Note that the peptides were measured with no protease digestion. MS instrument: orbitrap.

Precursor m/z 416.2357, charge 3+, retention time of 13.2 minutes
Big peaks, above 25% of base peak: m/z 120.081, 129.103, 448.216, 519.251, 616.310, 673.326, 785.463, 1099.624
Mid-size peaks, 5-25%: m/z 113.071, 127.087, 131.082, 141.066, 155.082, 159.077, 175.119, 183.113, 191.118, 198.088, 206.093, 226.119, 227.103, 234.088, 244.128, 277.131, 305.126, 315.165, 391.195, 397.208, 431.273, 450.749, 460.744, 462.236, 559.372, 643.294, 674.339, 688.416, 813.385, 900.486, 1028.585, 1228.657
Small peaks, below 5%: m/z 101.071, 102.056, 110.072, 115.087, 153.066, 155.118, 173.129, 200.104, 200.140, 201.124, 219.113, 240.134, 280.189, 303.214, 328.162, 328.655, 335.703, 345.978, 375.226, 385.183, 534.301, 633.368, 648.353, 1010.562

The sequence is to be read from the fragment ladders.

The precursor's neutral mass is 1245.685 Da, given m/z 416.2357 and charge 3+.

Here is the y series, read from the C-terminus and starting from water plus a proton (19.018):
y1 175.119: +156.101 = R
y2 303.214: +128.095 = K
y3 431.273: +128.059 = Q
y4 559.372: +128.099 = K
y5 688.416: +129.044 = E
y6 785.463: +97.047 = P
y7 900.486: +115.023 = D
y8 1028.585: +128.099 = K
y9 1099.624: +71.039 = A
Intact peptide (MH+) less the final y ion: 147.07 = F

b series, N-terminal end first, starting from the mass of a proton (1.007):
b2 219.113: +218.106 = tentatively A + F, order unknown
b4 462.236: +243.123 = tentatively D + K, or R + S, order unknown

Peptide: FAKDPEKQKR | calculated mass: 1245.683 Da.

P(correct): 99%
Annotation: 175.119 [y1] | 303.214 [y2] | 431.273 [y3] | 559.372 [y4] | 280.189 [y4++] | 688.416 [y5] | 785.463 [y6] | 900.486 [y7] | 450.749 [y7++] | 1028.585 [y8] | 1099.624 [y9] | 219.113 [b2] | 462.236 [b4] | 335.703 [y5-H2O++] | 191.118 [a2] | 315.165 [internal AKD] | 101.071 [immonium Q] | 102.056 [immonium E] | 120.081 [immonium F]